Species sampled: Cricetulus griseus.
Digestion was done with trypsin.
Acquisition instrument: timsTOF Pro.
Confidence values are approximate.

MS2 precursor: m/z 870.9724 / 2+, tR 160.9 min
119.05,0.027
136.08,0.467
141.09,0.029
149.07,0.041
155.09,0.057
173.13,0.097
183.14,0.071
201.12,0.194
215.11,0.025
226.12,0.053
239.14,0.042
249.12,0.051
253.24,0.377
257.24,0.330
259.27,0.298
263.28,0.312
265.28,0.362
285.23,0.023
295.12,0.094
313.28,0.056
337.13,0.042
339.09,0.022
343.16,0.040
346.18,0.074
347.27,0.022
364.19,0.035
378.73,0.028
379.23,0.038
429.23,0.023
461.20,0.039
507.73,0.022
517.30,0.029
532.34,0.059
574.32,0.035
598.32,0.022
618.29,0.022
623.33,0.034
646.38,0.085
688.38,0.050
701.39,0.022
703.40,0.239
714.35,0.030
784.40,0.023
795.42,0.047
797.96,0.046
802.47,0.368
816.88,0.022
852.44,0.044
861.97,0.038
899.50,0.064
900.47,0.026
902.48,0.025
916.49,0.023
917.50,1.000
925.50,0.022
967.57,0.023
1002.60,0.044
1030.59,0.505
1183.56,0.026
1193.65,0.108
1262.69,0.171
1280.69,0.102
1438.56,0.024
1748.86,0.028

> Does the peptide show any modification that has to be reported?
The answer is yes: a TMTpro tag on the N-terminus.

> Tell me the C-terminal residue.
Glutamate, symbol E.

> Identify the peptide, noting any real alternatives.
(tmtpro)-GGLNGVDIYSLVTE
Probability correct: 0.99
Competing matches: -

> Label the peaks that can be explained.
917.50 (b7) | 1030.59 (b8) | 136.08 (Imm-Y) | 802.47 (b6) | 703.40 (b5) | 201.12 (int SL) | 1193.65 (b9) | 1280.69 (b10) | 173.13 (int SL-28) | 646.38 (b4) | 532.34 (b3) | 861.97 (precursor-18(2+)) | 900.47 (b7-17)

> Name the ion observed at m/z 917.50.
The ion b7 accounts for m/z 917.50: the first 7 residues (GGLNGVD), charge 1+.